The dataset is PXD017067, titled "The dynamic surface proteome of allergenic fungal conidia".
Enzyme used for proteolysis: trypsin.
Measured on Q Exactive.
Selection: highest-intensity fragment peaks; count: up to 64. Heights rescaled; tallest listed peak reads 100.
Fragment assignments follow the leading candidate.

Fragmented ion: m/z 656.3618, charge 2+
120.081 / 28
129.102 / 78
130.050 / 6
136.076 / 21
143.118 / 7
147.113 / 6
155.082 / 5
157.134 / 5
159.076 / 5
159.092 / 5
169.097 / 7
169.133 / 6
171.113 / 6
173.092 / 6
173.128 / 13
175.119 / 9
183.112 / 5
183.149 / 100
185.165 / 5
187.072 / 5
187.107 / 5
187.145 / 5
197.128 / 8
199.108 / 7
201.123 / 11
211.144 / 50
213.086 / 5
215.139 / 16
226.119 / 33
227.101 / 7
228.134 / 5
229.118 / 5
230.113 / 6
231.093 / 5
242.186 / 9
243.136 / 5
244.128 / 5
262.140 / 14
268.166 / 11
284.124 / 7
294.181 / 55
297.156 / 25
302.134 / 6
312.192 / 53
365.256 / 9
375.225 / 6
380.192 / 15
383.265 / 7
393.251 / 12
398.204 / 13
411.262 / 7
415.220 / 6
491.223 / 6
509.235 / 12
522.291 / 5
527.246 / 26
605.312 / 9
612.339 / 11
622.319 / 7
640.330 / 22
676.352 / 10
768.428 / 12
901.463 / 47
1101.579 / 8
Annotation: y2 = 262.140 | y3 = 375.225 | y5 = 605.312 | y6 = 676.352 | y8 = 901.463 | y10 = 1101.579 | b2 = 211.144 | b3 = 312.192 | b4 = 411.262 | y2-H2O = 244.128 | b3-H2O = 294.181 | b4-H2O = 393.251 | a2 = 183.149 | a4 = 383.265 | int AT-H2O = 155.082 | int VP-CO = 169.133 | int AT = 173.092 | int TV-CO = 173.128 | int TV-H2O = 183.112 | int IT-CO = 187.145 | int VP = 197.128 | int TV = 201.123 | int IT = 215.139 | int PQ = 226.119 | int LK = 242.186 | int EL = 243.136 | int ATE-H2O = 284.124 | int PQA = 297.156 | int ATE = 302.134 | int PQAT = 398.204 | int ATEL = 415.220 | int PQATE = 527.246 | int PQATEL = 640.330
Best match: PITVPQATELKD
Match probability: 0.99
Modifications: none
Explained intensity: 65%
Backbone bonds with an ion: 7 of 11
Precursor neutral mass: 1310.709 Da
Termini: one end was not made by the enzyme
Order not fixed by the main ion series: P1-I2, P5-Q6, T8-E9, K11-D12